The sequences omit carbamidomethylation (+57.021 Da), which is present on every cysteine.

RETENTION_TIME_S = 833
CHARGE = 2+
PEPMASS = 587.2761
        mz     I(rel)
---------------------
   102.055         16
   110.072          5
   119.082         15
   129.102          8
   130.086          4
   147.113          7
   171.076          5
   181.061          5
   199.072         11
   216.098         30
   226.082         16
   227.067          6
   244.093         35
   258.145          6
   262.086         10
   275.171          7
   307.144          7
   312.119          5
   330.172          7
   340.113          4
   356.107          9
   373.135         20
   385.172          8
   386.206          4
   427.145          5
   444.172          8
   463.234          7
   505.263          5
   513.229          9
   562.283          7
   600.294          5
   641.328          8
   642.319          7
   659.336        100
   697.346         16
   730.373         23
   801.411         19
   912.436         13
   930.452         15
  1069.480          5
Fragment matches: {"y1+ +K": 147.113, "y2+ +Q": 275.171, "y4+ +TE": 505.263, "y5+ +G": 562.283, "y6+ +P": 659.336, "y6++": 330.172, "y7+ +A": 730.373, "y8+ +A": 801.411, "y9+ +E": 930.452, "b2+ +NE": 244.093, "b3+ +E": 373.135, "b4+ +A": 444.172, "y1-H2O+": 129.102, "y1-NH3+": 130.086, "y2-NH3+": 258.145, "y3-H2O+": 386.206, "y6-H2O+": 641.328, "y9-H2O+": 912.436, "b2-H2O+": 226.082, "b2-NH3+": 227.067, "b3-NH3+": 356.107, "b4-NH3+": 427.145, "a2+": 216.098, "internal PGTE": 385.172, "internal PGTEQ": 513.229, "immonium E": 102.055}
Sequences that fit: {"NEEAAPGTEQK": "probable, 90%"}
Elemental formula: C47H76N14O21
Theoretical neutral mass: 1172.5309 Da
Mass error: +5.7 ppm
Intensity explained: 79%
Cleavages seen: 8 of 10
Taxon: Bacillus amyloliquefaciens
Neutral mass: 1172.538 Da
Residues the ladder does not order: N1-E2, T8-E9

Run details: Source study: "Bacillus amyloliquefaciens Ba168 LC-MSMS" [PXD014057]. Organism(s): Bacillus amyloliquefaciens. Conditions of this sample: strain: Ba168 (CGMCC 6462); material: culture supernatant proteins; medium: inorganic nitrogen medium (glucose, ammonium sulfate); time: 72 h; extract: ammonium sulfate precipitate, tryptic digest. Protease: trypsin. Analysis was carried out on Q Exactive.